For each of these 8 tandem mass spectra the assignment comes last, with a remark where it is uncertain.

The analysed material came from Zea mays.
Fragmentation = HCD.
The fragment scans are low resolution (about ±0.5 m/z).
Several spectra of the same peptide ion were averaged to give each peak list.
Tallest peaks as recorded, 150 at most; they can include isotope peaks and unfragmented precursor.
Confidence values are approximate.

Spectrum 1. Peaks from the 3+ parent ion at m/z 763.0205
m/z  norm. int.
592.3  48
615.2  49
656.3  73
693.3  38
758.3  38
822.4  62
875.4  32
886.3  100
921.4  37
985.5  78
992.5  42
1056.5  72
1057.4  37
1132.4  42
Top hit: IDEAADLM(ox)QEVAVETFGSM(ox)AK (good, 90%)
Ion assignments: 656.3 y6; 886.3 y8; 985.5 y9; 1056.5 y10; 615.2 b6; 875.4 b8; 1132.4 b10; 1057.4 y10 iso1

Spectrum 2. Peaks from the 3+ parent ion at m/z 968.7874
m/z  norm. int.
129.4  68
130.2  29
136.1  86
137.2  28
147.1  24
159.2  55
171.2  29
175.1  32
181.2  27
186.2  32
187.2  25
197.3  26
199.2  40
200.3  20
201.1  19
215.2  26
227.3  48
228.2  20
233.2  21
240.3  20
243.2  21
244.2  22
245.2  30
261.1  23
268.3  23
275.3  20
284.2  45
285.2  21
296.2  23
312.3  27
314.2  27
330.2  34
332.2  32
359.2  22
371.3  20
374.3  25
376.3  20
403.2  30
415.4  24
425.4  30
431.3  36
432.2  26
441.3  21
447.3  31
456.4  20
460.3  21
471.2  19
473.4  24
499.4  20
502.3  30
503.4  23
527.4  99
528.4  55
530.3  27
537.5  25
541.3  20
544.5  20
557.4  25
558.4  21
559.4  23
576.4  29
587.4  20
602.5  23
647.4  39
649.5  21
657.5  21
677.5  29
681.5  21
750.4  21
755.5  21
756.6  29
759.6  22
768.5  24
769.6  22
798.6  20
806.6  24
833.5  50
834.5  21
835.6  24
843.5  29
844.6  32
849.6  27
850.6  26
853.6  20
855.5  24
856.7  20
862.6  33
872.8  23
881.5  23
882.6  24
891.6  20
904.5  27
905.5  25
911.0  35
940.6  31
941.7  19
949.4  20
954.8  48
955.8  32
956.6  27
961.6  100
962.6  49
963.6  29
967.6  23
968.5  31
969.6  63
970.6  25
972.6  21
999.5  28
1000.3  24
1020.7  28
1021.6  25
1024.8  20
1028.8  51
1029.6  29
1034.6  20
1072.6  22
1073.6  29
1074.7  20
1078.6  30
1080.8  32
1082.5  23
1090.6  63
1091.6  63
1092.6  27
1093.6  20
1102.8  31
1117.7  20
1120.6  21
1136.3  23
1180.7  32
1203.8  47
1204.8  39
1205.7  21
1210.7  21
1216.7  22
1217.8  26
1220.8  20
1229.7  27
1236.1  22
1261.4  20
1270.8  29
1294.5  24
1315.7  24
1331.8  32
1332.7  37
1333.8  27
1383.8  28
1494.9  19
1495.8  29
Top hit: GDFPEGFVFGAGASAYQIEGAWAEDGKK (firm, 99%)
Ion assignments: 147.1 y1; 275.3 y2; 332.2 y3; 447.3 y4; 576.4 y5; 647.4 y6; 833.5 y7; 904.5 y8; 961.6 y9; 1090.6 y10; 1203.8 y11; 1331.8 y12; 1494.9 y13; 862.6 y16(2+); 954.8 y19(2+); 1028.8 y20(2+); 750.4 b7; 972.6 b19(2+); 1229.7 b24(2+); 1315.7 b26(2+); 1072.6 y10-H2O; 136.1 Imm-Y; 159.2 Imm-W; 834.5 y7 iso1; 962.6 y9 iso1; 1204.8 y11 iso1

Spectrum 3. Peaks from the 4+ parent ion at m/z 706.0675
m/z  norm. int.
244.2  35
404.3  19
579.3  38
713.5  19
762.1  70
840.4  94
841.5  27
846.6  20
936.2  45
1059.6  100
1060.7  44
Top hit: GHTDSVDQLC(cam)WDPNHPDTVATAAADK (tentative, 60%); another sequence or form (tentative, 40%)
Ion assignments: 404.3 y4; 1059.6 y11; 762.1 y15(2+); 840.4 b8; 579.3 b6-H2O; 841.5 b8 iso1; 1060.7 y11 iso1

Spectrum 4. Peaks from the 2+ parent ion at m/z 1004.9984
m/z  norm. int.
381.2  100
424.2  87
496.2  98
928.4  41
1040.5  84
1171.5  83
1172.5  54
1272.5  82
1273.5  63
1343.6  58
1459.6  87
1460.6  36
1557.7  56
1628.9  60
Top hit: GLPLAVDATMIDEYASQSK (good, 90%)
Ion assignments: 1040.5 y9; 1171.5 y10; 1272.5 y11; 1343.6 y12; 1557.7 y14; 1628.9 y15; 381.2 b4; 1172.5 y10 iso1; 1273.5 y11 iso1

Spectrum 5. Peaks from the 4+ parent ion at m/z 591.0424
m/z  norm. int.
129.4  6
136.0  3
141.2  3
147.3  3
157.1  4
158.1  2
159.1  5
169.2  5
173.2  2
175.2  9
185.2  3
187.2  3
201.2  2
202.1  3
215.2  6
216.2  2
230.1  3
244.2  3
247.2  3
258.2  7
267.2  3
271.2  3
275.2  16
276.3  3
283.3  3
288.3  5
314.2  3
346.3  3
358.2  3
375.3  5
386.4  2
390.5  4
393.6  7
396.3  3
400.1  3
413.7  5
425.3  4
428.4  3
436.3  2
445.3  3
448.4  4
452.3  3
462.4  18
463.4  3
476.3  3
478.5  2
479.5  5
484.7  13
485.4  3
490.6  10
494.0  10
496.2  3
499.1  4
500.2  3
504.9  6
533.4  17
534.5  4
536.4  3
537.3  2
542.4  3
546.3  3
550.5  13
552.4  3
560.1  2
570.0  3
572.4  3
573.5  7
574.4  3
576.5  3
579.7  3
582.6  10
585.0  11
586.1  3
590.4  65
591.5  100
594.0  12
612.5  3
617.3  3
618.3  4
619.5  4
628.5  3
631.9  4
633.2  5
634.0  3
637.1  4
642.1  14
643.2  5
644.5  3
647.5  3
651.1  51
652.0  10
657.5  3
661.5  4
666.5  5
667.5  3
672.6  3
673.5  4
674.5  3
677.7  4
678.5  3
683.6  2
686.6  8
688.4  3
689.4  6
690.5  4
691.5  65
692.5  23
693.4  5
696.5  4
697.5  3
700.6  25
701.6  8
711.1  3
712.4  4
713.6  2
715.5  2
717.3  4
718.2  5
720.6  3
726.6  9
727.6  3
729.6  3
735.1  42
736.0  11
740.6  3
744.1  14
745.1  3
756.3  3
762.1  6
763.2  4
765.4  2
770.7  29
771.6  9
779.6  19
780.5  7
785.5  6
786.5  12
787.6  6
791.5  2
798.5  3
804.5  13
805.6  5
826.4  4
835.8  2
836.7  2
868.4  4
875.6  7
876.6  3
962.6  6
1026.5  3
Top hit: HHGQTQHC(cam)LSNVSAITGASSIR (firm, 99%)
Ion assignments: 175.2 y1; 288.3 y2; 375.3 y3; 462.4 y4; 533.4 y5; 691.5 y7; 804.5 y8; 875.6 y9; 962.6 y10; 275.2 b2; 689.4 b6; 826.4 b7; 494.0 b8(2+); 550.5 b9(2+); 594.0 b10(2+); 651.1 b11(2+); 700.6 b12(2+); 744.1 b13(2+); 779.6 b14(2+); 786.5 y8-H2O; 642.1 b11-H2O(2+); 735.1 b13-H2O(2+); 770.7 b14-H2O(2+); 247.2 a2; 463.4 y4 iso1; 534.5 y5 iso1; 692.5 y7 iso1; 805.6 y8 iso1; 876.6 y9 iso1

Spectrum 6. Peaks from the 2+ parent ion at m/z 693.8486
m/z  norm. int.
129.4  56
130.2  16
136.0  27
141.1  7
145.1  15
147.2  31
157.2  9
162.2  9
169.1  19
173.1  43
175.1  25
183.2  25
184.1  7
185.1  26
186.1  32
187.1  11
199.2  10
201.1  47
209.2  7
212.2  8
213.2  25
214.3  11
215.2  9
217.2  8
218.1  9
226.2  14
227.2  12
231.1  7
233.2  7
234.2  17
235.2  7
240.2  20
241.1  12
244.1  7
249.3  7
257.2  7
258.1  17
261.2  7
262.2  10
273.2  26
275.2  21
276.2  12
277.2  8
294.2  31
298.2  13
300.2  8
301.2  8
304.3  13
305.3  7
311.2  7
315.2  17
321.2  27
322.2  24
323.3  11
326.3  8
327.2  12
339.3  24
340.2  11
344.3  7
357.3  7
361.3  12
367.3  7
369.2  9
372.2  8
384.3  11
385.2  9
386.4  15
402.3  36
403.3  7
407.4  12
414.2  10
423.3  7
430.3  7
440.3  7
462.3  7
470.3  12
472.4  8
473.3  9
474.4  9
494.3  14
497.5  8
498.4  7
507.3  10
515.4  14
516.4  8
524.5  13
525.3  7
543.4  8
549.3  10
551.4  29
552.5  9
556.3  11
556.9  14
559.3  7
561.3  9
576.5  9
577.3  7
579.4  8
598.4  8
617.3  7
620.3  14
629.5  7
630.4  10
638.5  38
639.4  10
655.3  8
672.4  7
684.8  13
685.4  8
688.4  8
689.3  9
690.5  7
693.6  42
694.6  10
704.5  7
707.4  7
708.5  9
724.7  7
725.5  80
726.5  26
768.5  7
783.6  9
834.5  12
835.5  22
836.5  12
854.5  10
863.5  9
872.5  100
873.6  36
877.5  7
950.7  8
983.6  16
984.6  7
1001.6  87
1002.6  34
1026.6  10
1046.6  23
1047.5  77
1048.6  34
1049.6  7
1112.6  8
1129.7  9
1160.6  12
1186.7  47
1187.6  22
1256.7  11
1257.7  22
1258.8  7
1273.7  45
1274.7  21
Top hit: ISGQEFSSGSLFK (firm, 99%)
Ion assignments: 147.2 y1; 294.2 y2; 407.4 y3; 494.3 y4; 551.4 y5; 638.5 y6; 725.5 y7; 872.5 y8; 1001.6 y9; 1129.7 y10; 1186.7 y11; 1273.7 y12; 201.1 b2; 258.1 b3; 386.4 b4; 515.4 b5; 707.4 y7-H2O; 854.5 y8-H2O; 983.6 y9-H2O; 1112.6 y10-NH3; 1256.7 y12-NH3; 183.2 b2-H2O; 240.2 b3-H2O; 369.2 b4-NH3; 497.5 b5-H2O; 173.1 a2; 552.5 y5 iso1; 639.4 y6 iso1; 726.5 y7 iso1; 873.6 y8 iso1; 1002.6 y9 iso1; 1187.6 y11 iso1; 1274.7 y12 iso1

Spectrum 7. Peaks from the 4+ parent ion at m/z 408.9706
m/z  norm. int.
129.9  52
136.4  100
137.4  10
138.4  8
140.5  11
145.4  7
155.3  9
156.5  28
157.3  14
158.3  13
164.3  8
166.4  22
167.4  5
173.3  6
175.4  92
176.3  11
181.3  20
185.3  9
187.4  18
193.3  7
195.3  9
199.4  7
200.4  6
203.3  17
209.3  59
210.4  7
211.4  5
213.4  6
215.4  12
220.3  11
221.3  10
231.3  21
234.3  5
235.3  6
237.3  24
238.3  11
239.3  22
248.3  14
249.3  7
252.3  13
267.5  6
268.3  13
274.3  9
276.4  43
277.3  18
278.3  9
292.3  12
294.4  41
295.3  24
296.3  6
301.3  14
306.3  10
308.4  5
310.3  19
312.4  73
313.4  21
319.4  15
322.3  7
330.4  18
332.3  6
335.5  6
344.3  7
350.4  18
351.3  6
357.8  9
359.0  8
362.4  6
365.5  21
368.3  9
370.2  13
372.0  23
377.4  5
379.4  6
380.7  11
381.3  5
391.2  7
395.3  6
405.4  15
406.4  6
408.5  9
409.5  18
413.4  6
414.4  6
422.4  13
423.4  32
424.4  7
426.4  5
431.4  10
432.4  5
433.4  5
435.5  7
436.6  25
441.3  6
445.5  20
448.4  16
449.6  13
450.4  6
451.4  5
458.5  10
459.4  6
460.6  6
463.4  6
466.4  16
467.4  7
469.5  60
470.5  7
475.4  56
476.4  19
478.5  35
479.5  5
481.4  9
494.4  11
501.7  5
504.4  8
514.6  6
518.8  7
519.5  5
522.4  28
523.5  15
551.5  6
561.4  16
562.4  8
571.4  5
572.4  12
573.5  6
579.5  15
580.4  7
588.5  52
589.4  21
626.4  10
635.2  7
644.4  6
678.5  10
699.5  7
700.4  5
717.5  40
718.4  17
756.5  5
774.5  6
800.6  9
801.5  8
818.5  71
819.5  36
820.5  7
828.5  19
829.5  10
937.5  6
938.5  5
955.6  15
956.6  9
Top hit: GVHATLVHTELYHR (firm, 99%)
Ion assignments: 175.4 y1; 312.4 y2; 475.4 y3; 588.5 y4; 717.5 y5; 818.5 y6; 955.6 y7; 478.5 y7(2+); 294.4 b3; 466.4 b5; 579.5 b6; 678.5 b7; 699.5 y5-H2O; 800.6 y6-H2O; 448.4 b5-H2O; 561.4 b6-H2O; 136.4 Imm-Y; 467.4 b5 iso1; 476.4 y3 iso1; 580.4 b6 iso1; 589.4 y4 iso1; 718.4 y5 iso1; 819.5 y6 iso1; 956.6 y7 iso1

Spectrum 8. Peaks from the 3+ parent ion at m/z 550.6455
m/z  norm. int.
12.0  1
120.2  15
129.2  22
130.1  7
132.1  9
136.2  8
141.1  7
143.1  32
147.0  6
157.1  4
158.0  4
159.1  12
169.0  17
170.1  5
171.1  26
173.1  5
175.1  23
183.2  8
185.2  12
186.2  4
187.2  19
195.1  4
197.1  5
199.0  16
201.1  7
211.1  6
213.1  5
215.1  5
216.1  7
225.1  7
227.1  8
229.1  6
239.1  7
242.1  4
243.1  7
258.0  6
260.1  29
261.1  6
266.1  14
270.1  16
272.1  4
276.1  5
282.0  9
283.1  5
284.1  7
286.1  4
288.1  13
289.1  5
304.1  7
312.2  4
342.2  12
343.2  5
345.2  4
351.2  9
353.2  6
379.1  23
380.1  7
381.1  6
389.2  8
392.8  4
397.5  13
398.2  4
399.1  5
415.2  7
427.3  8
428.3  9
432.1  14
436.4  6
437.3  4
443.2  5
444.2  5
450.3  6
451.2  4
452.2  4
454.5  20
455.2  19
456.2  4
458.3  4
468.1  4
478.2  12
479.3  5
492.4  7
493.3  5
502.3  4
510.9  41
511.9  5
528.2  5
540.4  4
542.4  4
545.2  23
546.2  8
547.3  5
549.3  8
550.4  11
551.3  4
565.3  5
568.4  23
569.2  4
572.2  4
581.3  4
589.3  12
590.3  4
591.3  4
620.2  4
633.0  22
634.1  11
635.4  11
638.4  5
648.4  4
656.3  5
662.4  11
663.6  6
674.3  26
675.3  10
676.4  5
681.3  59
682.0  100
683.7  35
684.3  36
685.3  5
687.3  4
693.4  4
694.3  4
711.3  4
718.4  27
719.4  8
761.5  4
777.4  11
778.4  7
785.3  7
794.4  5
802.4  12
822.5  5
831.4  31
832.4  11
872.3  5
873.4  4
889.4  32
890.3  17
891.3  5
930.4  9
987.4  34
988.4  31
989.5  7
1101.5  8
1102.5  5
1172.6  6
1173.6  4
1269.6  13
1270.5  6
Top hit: GLLPPAIVSQELQER (firm, 99%)
Ion assignments: 175.1 y1; 304.1 y2; 432.1 y3; 545.2 y4; 674.3 y5; 802.4 y6; 889.4 y7; 1101.5 y9; 1172.6 y10; 1269.6 y11; 635.4 y11(2+); 684.3 y12(2+); 171.1 b2; 284.1 b3; 478.2 b5; 662.4 b7; 761.5 b8; 157.1 y1-H2O; 158.0 y1-NH3; 286.1 y2-H2O; 528.2 y4-NH3; 656.3 y5-H2O; 785.3 y6-NH3; 266.1 b3-H2O; 143.1 a2; 546.2 y4 iso1; 663.6 b7 iso1; 675.3 y5 iso1; 890.3 y7 iso1; 1102.5 y9 iso1; 1173.6 y10 iso1; 1270.5 y11 iso1